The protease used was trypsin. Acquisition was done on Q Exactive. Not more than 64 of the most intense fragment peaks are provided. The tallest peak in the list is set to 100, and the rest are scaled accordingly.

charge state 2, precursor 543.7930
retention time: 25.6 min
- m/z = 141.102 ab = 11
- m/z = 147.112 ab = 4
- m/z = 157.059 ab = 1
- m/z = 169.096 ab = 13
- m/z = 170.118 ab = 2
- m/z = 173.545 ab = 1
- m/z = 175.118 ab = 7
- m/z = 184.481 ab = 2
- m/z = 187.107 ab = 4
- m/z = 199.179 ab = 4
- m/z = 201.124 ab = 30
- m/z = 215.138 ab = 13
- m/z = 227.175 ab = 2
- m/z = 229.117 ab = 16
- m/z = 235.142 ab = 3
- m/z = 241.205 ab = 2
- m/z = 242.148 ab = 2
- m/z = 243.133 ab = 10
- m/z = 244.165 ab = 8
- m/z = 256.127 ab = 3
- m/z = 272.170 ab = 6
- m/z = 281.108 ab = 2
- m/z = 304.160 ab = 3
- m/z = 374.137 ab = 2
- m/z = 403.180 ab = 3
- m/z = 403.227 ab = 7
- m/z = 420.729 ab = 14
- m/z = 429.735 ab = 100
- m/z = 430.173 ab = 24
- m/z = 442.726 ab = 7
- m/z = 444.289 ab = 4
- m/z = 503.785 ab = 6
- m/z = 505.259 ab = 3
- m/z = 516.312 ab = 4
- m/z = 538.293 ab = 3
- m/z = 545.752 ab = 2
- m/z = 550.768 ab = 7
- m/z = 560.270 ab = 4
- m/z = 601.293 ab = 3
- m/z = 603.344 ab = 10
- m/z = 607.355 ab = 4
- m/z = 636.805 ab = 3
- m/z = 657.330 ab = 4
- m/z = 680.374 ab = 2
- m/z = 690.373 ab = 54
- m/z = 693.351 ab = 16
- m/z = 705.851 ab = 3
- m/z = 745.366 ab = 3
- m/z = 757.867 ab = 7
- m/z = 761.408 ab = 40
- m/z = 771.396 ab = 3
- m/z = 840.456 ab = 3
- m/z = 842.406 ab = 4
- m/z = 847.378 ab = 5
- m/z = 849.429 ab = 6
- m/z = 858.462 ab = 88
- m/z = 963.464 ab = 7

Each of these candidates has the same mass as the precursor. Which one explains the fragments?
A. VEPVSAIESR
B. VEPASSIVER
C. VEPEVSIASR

Candidate B. The matched b and y ions number 5 for A, 10 for B and 5 for C.

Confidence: almost certain
Ion assignments:
429.735 y8²⁺
858.462 y8
690.373 y6
761.408 y7
201.124 a2
229.117 b2
420.729 y8-H2O²⁺
169.096 int PA
141.102 int PA-CO
603.344 y5
175.118 y1
403.227 y3
516.312 y4
256.127 int PAS
840.456 y8-H2O
304.160 y2